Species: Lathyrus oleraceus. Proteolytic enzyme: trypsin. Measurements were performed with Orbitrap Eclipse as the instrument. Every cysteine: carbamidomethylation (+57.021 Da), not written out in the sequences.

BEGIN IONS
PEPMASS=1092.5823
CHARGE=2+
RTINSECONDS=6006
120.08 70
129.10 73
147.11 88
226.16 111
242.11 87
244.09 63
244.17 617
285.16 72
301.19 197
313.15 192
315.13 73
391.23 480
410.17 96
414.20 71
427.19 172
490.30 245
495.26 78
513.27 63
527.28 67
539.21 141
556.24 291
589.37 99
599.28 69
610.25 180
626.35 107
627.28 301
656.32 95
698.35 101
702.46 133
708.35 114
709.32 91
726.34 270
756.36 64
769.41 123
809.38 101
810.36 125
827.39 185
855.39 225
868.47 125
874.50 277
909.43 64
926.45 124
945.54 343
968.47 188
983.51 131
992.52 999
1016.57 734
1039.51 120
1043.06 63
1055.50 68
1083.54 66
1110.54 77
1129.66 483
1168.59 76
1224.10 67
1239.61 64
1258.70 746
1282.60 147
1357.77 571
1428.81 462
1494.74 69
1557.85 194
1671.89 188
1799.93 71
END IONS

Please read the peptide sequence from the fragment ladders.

The 2+ precursor at m/z 1092.5823 corresponds to a neutral mass of 2183.150 Da.

y series, read from the C-terminus, beginning at water plus a proton (19.018):
y1 147.11: +128.09 = K
y2 244.17: +97.06 = P
y3 391.23: +147.06 = F
y4 490.30: +99.07 = V
y5 589.37: +99.07 = V
y6 702.46: +113.09 = L/I
y8 874.50: +172.04 = perhaps D + G (order unknown)
y9 945.54: +71.04 = A
y10 1016.57: +71.03 = A
y11 1129.66: +113.09 = L/I
y12 1258.70: +129.04 = E
y13 1357.77: +99.07 = V
y14 1428.81: +71.04 = A
y15 1557.85: +129.04 = E
y16 1671.89: +114.04 = N
From the end of the y ladder to the whole peptide (MH+): 512.27 = a gap that this step does not resolve

Beginning at a proton (1.007), read the b ions from the N-terminus:
b? 513.27: +512.26 = a gap that this step does not resolve
b? 756.36: +243.09 = perhaps D + Q, or E + N, or G + W (order unknown)
b? 827.39: +71.03 = A
b? 926.45: +99.06 = V
b? 1055.50: +129.05 = E
b? 1168.59: +113.09 = L/I
b? 1239.61: +71.02 = A

Partial sequence: (512.26 Da)NEAVELAA(172.04 Da)LVVFPK. Leu and Ile weigh the same, so both are written L.

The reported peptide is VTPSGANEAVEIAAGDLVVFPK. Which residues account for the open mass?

512.26: VTPSGA, 512.259 by calculation
172.04: GD, 172.048 by calculation
Peptide mass: 2183.147 Da (calculated).

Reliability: 0.99
Marked peaks:
- y1, 147.11
- y2, 244.17
- y3, 391.23
- y4, 490.30
- y5, 589.37
- y6, 702.46
- y8, 874.50
- y9, 945.54
- y10, 1016.57
- y11, 1129.66
- y12, 1258.70
- y13, 1357.77
- y14, 1428.81
- y15, 1557.85
- y16, 1671.89
- y20^2, 992.52
- b6, 513.27
- b8, 756.36
- b9, 827.39
- b10, 926.45
- b11, 1055.50
- b12, 1168.59
- b13, 1239.61
- y1-H2O, 129.10
- y2-H2O, 226.16
- y20-H2O^2, 983.51
- b6-H2O, 495.26
- b9-H2O, 809.38
- b9-NH3, 810.36
- b10-NH3, 909.43
- int(PSG), 242.11
- int(NE), 244.09
- int(PSGA), 313.15
- int(ANE), 315.13
- int(NEAV), 414.20
- int(PSGAN), 427.19
- int(PSGANE), 556.24
- immonium F, 120.08